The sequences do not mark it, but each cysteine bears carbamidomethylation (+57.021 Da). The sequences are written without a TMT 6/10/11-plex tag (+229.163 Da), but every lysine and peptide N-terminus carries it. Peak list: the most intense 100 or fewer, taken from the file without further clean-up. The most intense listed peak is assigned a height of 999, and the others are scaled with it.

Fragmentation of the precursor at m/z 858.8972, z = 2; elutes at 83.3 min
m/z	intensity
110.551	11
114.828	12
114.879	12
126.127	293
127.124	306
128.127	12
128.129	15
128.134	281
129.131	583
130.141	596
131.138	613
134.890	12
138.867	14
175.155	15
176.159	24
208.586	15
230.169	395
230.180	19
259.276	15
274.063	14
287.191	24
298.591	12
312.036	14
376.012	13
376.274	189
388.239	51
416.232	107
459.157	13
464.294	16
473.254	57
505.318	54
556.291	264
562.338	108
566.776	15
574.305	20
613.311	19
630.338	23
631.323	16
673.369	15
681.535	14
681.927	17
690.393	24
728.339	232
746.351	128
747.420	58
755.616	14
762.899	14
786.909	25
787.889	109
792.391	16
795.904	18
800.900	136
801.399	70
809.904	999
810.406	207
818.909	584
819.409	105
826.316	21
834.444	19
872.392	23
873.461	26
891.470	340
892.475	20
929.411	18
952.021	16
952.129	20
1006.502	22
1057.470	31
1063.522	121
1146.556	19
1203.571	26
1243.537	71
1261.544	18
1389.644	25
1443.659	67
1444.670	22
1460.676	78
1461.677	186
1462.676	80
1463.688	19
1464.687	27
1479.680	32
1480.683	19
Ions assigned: 376.274 y(1) +K, 505.318 y(2) +E, 562.338 y(3) +G, 690.393 y(4) +Q, 747.420 y(5) +G, 834.444 y(6) +S, 891.470 y(7) +G, 1006.502 y(8) +D, 1063.522 y(9) +G, 287.191 b(1) +G, 416.232 b(2) +E, 473.254 b(3) +G, 826.316 b(6) +T(ph)GD, 673.369 y(4)-NH3, 873.461 y(7)-H2O, 1146.556 y(10)-H3PO4, 1203.571 y(11)-H3PO4, 556.291 b(4)-H3PO4, 613.311 b(5)-H3PO4, 728.339 b(6)-H3PO4, 872.392 b(8)-H3PO4, 929.411 b(9)-H3PO4, 1057.470 b(10)-H3PO4, 1243.537 b(12)-H3PO4, 388.239 a(2), 809.904 prec-H3PO4++, 230.169 whole tag, 126.127 reporter ion, 127.124 reporter ion, 128.127 reporter ion, 128.129 reporter ion, 128.134 reporter ion, 129.131 reporter ion, 130.141 reporter ion, 131.138 reporter ion, 810.406 prec-H3PO4++ isotope, 892.475 y(7) isotope
Call: GEGT(ph)GDGSGQGEK (confident)
Modifications: phosphorylation on T4; Elemental formula: C60[13C]8H112N17[15N]2O30P; Calculated mass: 1715.7769 Da; Error: +1.7 ppm; Explained intensity: 74%; Backbone bonds with an ion: 12 of 12; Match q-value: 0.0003; Organism: Chlamydomonas reinhardtii; Order not shown by the fragments: none

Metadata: Taxon: Chlamydomonas reinhardtii. Sample conditions: method: TMT 6-plex, Q Exactive Plus. Protein digestion was performed with trypsin. Fragmentation | HCD.